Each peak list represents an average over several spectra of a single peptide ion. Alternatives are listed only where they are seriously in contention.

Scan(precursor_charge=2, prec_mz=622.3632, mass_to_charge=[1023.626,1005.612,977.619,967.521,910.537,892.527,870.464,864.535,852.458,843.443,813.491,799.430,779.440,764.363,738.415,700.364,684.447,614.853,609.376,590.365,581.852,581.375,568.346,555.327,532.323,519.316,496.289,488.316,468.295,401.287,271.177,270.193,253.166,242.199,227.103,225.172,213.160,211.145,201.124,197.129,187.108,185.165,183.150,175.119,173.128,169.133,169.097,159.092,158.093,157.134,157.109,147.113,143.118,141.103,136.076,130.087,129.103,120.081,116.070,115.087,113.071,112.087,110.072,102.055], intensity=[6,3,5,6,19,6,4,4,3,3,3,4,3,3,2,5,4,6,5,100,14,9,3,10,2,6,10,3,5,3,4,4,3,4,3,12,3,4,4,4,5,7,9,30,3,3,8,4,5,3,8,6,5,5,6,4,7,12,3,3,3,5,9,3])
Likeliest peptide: RLPELM[+15.9949]SLLR
Reliability: confident, 99%
Chemical formula: C54H98N16O15S
Bond coverage: 6 of 9
From protein: Phosphopentomutase (deoB, P0A6K6)
Species: Escherichia coli
What each peak is:
175.119: y1
401.287: y3
488.316: y4
270.193: b2
496.289: b4
609.376: b5
843.443: b7
157.109: y1-H2O
158.093: y1-NH3
271.177: y2-NH3
684.447: y6-CH4SO
813.491: y7-CH4SO
910.537: y8-CH4SO
1023.626: y9-CH4SO
253.166: b2-NH3
779.440: b7-CH4SO
892.527: b8-CH4SO
1005.612: b9-CH4SO
242.199: a2
468.295: a4
581.375: a5
590.365: precursor-CH4SO 2+
102.055: imm E
112.087: imm R-NH3

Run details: The sample was sourced from Escherichia coli. Fragmentation was carried out by HCD.